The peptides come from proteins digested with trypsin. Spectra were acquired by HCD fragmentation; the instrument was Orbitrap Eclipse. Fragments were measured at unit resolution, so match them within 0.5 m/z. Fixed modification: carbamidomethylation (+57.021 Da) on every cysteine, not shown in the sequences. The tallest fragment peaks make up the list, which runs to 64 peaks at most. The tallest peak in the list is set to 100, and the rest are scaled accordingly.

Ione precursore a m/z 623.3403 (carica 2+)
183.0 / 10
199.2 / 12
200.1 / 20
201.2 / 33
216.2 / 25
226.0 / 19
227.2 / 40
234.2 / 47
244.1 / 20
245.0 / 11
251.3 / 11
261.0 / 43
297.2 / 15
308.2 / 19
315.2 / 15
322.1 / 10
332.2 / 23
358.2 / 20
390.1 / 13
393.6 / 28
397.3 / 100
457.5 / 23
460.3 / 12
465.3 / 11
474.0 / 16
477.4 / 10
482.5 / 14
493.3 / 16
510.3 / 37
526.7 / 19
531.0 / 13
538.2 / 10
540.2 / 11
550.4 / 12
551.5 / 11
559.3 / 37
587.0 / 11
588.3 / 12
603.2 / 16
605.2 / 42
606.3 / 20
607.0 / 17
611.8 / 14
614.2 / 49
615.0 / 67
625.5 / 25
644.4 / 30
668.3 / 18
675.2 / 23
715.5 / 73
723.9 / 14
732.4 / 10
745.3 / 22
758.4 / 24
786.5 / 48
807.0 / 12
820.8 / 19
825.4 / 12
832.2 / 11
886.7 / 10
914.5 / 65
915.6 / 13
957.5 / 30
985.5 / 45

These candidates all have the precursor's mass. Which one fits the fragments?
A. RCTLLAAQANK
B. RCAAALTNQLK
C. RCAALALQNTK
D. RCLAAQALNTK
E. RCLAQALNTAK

A, sequence RCTLLAAQANK. Matched b and y ions stand at 15 for A, 5 for B, 4 for C, 3 for D and 4 for E.

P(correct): 99%
Assignments:
m/z 261.0: y2
m/z 332.2: y3
m/z 460.3: y4
m/z 715.5: y7
m/z 465.3: y9(2+)
m/z 644.4: b5
m/z 786.5: b7
m/z 914.5: b8
m/z 985.5: b9
m/z 244.1: y2-NH3
m/z 315.2: y3-NH3
m/z 614.2: precursor-H2O(2+)
m/z 915.6: b8+i